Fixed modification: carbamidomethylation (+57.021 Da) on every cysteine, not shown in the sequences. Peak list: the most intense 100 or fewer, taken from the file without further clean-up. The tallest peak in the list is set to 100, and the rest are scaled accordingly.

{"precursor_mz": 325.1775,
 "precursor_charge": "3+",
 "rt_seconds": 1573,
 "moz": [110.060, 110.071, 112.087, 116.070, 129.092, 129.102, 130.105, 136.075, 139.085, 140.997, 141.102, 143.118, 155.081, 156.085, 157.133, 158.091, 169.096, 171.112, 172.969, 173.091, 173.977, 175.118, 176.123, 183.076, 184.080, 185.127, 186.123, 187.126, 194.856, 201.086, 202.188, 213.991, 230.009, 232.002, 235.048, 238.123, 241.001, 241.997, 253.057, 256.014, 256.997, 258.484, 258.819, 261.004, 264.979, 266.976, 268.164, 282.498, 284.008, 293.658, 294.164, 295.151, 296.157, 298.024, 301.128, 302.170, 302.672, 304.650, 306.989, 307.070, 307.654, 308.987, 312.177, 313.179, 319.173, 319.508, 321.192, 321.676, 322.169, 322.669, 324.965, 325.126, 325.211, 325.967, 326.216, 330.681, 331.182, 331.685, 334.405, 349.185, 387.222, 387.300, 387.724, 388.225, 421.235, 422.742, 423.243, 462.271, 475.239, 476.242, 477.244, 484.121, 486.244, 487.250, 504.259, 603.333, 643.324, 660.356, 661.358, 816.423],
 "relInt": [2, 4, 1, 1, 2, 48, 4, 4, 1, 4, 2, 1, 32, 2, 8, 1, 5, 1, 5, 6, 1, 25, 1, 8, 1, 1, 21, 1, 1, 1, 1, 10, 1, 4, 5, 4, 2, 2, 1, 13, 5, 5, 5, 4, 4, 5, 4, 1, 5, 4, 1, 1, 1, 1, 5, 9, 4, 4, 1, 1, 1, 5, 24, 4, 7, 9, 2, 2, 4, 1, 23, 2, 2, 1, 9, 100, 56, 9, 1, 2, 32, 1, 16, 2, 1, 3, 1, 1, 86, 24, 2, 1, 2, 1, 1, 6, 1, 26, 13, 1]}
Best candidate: EAIGKYHR
Probability correct: 99%
Calculated mass: 972.5141 Da
Precursor mass error: -3.5 ppm
Share of listed intensity explained: 70%
Bond coverage: 7 of 7
Assigned peaks:
175.12: y1
312.18: y2
475.24: y3
238.12: y3++
603.33: y4
302.17: y4++
660.36: y5
330.68: y5++
387.22: y6++
258.48: y6+++
422.74: y7++
201.09: b2
158.09: y1-NH3
294.16: y2-H2O
295.15: y2-NH3
293.66: y4-NH3++
643.32: y5-NH3
322.17: y5-NH3++
183.08: b2-H2O
173.09: a2
319.17: precursor-H2O+++
143.12: int. IG-CO
157.13: int. AI-CO
171.11: int. IG
185.13: int. AI
186.12: int. GK
301.13: int. YH
349.19: int. GKY
462.27: int. IGKY
486.24: int. GKYH
110.07: immonium H
112.09: immonium R-NH3
136.08: immonium Y
176.12: y1 M+1
184.08: b2-H2O M+1
187.13: int. GK M+1
258.82: y6+++ M+1
302.67: y4++ M+1
313.18: y2 M+1
319.51: precursor-H2O+++ M+1
322.67: y5-NH3++ M+1
331.18: y5++ M+1
331.69: y5++ M+2
387.72: y6++ M+1
388.23: y6++ M+2
423.24: y7++ M+1
476.24: y3 M+1
477.24: y3 M+2
487.25: int. GKYH M+1
661.36: y5 M+1

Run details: Sample organism: Homo sapiens. The digestion used trypsin. How were the ions fragmented? By HCD.